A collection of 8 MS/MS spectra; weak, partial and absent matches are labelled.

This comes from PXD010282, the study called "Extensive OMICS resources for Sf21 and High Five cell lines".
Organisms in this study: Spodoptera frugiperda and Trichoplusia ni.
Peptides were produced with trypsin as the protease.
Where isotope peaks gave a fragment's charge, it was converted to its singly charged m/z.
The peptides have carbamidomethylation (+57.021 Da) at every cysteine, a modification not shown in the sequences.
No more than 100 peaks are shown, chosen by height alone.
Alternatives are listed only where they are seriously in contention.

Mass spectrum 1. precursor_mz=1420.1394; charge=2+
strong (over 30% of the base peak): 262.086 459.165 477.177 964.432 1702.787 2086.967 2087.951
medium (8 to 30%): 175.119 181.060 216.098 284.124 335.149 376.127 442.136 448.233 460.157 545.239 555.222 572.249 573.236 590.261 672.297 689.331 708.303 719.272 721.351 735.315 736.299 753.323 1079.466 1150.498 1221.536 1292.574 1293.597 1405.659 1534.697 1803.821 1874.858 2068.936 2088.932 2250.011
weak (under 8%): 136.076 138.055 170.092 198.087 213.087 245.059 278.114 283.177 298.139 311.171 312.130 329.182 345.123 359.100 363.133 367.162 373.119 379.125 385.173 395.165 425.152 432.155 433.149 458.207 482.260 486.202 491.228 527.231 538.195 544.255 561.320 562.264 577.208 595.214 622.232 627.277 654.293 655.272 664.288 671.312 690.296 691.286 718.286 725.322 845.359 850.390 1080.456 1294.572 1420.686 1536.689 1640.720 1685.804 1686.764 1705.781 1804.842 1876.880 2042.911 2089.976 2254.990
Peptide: NM(+15.99)NTLYPDATPAELAAADNECIICR
Confidence: 99%
Peak annotations:
Y immonium 136.076
y1 175.119
b2-CH4SO 198.087
int(PD) 213.087
int(NT) 216.098
b2-NH3 245.059
b2 262.086
int(PDA) 284.124
int(PAE) 298.139
int(NTL-H2O) 311.171
b3-CH4SO 312.130
int(NTL) 329.182
y2 335.149
int(M(+15.99)NT-H2O) 345.123
b3-NH3 359.100
int(M(+15.99)NT) 363.133
b3 376.127
int(PDAT) 385.173
y3 448.233
b4-H2O 459.165
b4 477.177
int(PAELA) 482.260
y4 561.320
a5 562.264
b5-H2O 572.249
b5-NH3 573.236
b5 590.261
y5 721.351
b6-H2O 735.315
b6-NH3 736.299
b6 753.323
y7 964.432
y8 1079.466
y9 1150.498
y10 1221.536
y11 1292.574
y12 1405.659
y13 1534.697
y15 1702.787
y16 1803.821
y17 1874.858
y19-H2O 2068.936
y19 2086.967
y20 2250.011

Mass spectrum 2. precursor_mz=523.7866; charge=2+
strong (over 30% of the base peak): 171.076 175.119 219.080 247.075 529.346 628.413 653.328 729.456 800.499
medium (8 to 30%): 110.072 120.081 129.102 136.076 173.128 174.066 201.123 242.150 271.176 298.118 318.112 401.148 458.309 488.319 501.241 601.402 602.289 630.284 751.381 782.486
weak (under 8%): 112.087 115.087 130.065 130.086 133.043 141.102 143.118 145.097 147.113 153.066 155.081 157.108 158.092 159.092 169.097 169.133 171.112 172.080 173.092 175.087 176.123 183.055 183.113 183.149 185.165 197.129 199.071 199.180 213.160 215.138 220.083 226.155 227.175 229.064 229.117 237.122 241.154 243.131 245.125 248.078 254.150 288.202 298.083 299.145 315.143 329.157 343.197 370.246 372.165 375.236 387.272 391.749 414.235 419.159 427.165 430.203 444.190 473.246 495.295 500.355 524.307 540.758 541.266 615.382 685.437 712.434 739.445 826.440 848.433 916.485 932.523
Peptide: DMATVAAVLR
Confidence: 99%
Peak annotations:
R-NH3 immonium 112.087
int(VA-CO) 143.118
int(AT-CO) 145.097
int(AT-H2O) 155.081
y1-H2O 157.108
y1-NH3 158.092
int(VA) 171.112
int(AT) 173.092
int(TV-CO) 173.128
y1 175.119
y1 iso1 176.123
int(TV-H2O) 183.113
int(VL-CO) 185.165
int(TV) 201.123
int(VL) 213.160
a2 219.080
a2 iso1 220.083
b2-H2O 229.064
int(VAA) 242.150
b2 247.075
b2 iso1 248.078
y2-NH3 271.176
y2 288.202
b3 318.112
int(ATVA) 343.197
y3-NH3 370.246
y3 387.272
y8-H2O 2+ 391.749
b4-H2O 401.148
b4 419.159
y4 458.309
y5 529.346
y6 628.413
y7-NH3 712.434
y7 729.456
y8-H2O 782.486
y8 800.499

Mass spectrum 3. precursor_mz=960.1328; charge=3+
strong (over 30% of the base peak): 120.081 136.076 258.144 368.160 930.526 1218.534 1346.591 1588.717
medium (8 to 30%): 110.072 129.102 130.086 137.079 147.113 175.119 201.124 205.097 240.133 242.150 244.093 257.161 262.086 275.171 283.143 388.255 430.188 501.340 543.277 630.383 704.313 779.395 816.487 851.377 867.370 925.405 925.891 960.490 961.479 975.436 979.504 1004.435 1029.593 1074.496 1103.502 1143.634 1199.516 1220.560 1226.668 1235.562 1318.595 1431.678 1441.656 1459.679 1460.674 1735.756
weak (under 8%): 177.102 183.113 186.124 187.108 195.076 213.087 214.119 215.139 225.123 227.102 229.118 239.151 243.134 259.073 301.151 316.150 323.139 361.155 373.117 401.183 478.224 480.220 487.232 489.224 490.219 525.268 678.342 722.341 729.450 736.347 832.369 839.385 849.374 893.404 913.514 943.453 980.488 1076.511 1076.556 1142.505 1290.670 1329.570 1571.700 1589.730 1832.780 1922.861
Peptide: FGYFSQHHVDQLEM(+15.99)NVNSVELLQK
Confidence: 99%
Peak annotations:
H immonium 110.072
F immonium 120.081
y1-H2O 129.102
y1-NH3 130.086
Y immonium 136.076
Y immonium iso1 137.079
y1 147.113
a2 177.102
int(NV-CO) 186.124
int(SV) 187.108
int(VE-CO) 201.124
b2 205.097
int(NV) 214.119
int(LE-CO) 215.139
int(LE-H2O) 225.123
int(VE) 229.118
int(QL) 242.150
int(LE) 243.134
int(DQ) 244.093
y2-H2O 257.161
y2-NH3 258.144
int(M(+15.99)N) 262.086
y2 275.171
int(VNS) 301.151
int(SVE) 316.150
int(M(+15.99)NV) 361.155
b3 368.160
y3 388.255
int(HVDQ) 480.220
int(HHVD) 489.224
int(SQHH) 490.219
y4 501.340
y5 630.383
y6 729.450
y7 816.487
a7 839.385
b7-H2O 849.374
b7 867.370
b15 2+ 925.405
y8 930.526
b8 1004.435
y9 1029.593
b9 1103.502
y10 1143.634
b10 1218.534
y11-CH4SO 1226.668
y11 1290.670
a11 1318.595
b11-NH3 1329.570
b11 1346.591
a12 1431.678
b12-H2O 1441.656
b12 1459.679
b12 iso1 1460.674
b13-NH3 1571.700
b13 1588.717
b13 iso1 1589.730
b14 1735.756
b15-NH3 1832.780

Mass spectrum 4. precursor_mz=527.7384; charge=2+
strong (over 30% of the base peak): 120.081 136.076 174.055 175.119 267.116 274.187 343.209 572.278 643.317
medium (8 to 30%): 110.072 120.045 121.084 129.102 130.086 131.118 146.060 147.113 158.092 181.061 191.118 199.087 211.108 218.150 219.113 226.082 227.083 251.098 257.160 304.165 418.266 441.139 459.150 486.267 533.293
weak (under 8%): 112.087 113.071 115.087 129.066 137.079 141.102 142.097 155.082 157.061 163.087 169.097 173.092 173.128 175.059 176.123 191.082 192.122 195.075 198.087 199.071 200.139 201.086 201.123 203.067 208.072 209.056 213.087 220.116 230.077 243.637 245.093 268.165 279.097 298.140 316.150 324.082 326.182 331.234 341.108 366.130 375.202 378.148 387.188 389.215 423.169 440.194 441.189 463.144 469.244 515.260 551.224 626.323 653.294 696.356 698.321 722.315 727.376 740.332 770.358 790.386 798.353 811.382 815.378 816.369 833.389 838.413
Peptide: ENDYDSLAK
Confidence: 99%
Peak annotations:
y1-H2O 129.102
y1-NH3 130.086
Y immonium 136.076
Y immonium iso1 137.079
y1 147.113
y2-H2O 200.139
y2-NH3 201.123
y2 218.150
b2-H2O 226.082
y3 331.234
b3-H2O 341.108
y4 418.266
y5 533.293
y6 696.356
y7 811.382

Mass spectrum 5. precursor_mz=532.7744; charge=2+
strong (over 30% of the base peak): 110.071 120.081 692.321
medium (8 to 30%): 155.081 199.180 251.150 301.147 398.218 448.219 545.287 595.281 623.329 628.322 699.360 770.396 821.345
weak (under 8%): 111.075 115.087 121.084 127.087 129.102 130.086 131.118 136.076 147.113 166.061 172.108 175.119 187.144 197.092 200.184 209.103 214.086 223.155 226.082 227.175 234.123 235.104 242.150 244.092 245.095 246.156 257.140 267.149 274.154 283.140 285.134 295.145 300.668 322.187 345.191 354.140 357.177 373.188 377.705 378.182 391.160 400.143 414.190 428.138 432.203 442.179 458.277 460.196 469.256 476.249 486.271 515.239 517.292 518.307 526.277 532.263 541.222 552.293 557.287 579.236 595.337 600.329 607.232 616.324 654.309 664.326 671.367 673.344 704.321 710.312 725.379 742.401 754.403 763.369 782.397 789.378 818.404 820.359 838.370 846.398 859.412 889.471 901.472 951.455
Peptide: unidentified

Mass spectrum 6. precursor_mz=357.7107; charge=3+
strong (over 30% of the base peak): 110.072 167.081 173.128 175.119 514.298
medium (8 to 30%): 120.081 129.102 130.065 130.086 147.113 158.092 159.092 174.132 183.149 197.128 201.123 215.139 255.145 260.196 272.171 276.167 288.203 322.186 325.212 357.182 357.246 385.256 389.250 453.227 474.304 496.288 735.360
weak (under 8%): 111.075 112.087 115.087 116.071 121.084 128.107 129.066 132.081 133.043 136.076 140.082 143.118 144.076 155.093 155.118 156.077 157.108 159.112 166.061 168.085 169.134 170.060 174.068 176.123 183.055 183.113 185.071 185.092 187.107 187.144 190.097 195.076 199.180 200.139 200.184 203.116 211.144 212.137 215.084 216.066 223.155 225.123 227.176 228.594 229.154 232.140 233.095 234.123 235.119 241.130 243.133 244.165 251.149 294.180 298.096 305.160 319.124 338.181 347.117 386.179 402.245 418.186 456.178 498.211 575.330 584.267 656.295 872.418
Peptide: none found

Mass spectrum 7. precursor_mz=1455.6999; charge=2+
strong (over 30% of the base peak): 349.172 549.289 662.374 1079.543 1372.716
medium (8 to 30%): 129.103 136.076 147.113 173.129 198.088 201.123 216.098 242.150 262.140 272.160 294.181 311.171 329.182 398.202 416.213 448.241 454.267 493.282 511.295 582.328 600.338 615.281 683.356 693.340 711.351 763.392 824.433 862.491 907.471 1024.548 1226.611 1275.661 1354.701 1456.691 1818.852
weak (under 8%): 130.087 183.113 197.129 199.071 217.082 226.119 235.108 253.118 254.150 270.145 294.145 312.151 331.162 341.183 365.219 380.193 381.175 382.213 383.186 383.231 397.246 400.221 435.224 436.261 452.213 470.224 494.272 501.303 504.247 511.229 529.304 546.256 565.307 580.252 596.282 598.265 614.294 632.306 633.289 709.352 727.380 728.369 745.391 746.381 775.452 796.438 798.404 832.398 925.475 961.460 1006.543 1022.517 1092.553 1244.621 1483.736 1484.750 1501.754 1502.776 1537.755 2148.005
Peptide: SLQSLAYSELSDDEPPVGCSILTVSDK
Confidence: 99%
Peak annotations:
y1-H2O 129.103
y1-NH3 130.087
Y immonium 136.076
y1 147.113
a2 173.129
b2-H2O 183.113
int(PV) 197.129
int(QS-H2O) 198.088
int(SE-H2O) 199.071
b2 201.123
int(QS) 216.098
int(SE) 217.082
int(AY) 235.108
int(LQ) 242.150
int(PVG) 254.150
y2 262.140
int(SLA) 272.160
int(PPV) 294.181
b3-H2O 311.171
b3 329.182
y3-H2O 331.162
y3 349.172
b4-H2O 398.202
int(QSLA) 400.221
b4 416.213
int(SLAY) 435.224
y4 448.241
a5 501.303
b5 529.304
y5 549.289
b6-H2O 582.328
int(PPVGCS) 598.265
b6 600.338
int(PVGCSI) 614.294
y6 662.374
b7-H2O 745.391
b7-NH3 746.381
b7 763.392
y7 775.452
y8 862.491
b9-H2O 961.460
y9 1022.517
y10 1079.543
b10 1092.553
y12 1275.661
y13-H2O 1354.701
y13 1372.716
y14-H2O 1483.736
y14-H2O iso1 1484.750
y14 1501.754
y17 1818.852
y20 2148.005

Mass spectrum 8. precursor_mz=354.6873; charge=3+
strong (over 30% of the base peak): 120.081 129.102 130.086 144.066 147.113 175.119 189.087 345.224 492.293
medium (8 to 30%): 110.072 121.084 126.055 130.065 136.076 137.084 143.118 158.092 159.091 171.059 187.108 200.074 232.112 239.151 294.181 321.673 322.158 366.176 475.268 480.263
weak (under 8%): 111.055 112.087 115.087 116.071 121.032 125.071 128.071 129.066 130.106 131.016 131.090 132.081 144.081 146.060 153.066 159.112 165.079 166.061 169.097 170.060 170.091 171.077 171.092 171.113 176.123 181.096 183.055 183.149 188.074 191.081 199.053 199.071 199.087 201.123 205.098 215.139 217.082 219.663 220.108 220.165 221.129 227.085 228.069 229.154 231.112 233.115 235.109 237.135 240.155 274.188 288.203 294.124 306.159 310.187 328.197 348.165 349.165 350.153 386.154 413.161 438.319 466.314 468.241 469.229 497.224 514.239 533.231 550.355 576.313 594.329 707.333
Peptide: none found